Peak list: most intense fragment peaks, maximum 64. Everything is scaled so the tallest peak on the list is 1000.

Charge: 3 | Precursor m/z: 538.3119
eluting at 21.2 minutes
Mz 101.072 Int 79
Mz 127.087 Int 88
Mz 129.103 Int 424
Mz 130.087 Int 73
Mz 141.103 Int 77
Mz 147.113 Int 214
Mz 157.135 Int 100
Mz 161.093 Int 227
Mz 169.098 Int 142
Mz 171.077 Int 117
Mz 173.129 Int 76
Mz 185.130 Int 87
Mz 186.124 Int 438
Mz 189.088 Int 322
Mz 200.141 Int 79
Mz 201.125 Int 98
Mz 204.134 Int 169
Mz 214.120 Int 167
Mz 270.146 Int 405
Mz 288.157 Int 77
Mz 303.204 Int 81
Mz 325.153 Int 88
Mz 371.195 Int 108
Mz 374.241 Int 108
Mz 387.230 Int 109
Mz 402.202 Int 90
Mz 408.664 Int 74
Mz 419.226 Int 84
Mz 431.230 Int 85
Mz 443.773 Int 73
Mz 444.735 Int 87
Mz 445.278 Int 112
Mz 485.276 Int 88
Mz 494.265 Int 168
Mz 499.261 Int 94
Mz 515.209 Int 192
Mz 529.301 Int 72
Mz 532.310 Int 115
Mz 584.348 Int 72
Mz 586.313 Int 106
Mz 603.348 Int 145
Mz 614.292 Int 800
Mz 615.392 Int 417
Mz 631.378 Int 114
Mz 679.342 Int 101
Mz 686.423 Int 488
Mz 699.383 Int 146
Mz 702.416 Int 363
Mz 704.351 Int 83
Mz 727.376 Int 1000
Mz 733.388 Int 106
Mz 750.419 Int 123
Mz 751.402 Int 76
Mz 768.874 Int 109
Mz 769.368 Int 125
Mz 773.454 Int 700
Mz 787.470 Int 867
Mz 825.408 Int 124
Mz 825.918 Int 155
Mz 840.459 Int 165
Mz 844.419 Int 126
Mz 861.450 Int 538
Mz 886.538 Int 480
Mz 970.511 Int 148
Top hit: NRDEVLIAAENLKK
Probability: 90%
Modifications: none
Precursor mass error: +12.0 ppm
Share of listed intensity explained: 37%
Species: Methanococcus maripaludis
Measured neutral mass: 1611.914 Da
Labelled peaks: 129.103 [y1-H2O], 130.087 [y1-NH3], 147.113 [y1], 387.230 [y7++], 443.773 [y8++], 485.276 [internal ENLK], 614.292 [b5], 631.378 [y5], 699.383 [a6], 702.416 [y6], 727.376 [b6], 773.454 [y7], 840.459 [b7], 886.538 [y8]
Looks chimeric with: TSVTAGLAAVGK, 2+, precursor 537.82. Ions: 189.088 [b2], 204.134 [y2], 288.157 [b3], 303.204 [y3], 374.241 [y4], 445.278 [y5], 686.423 [y8], 787.470 [y9]

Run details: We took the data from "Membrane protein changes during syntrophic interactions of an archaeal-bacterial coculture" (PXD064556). The study covers Nitratidesulfovibrio vulgaris str. Hildenborough and Methanococcus maripaludis S2. Experimental condition: material: whole cells; medium: CCMA medium, anaerobic, 37 °C; time: stationary phase. Peptides were generated by digestion with trypsin. The instrument in this experiment was Orbitrap Exploris 480; ions were fragmented by HCD.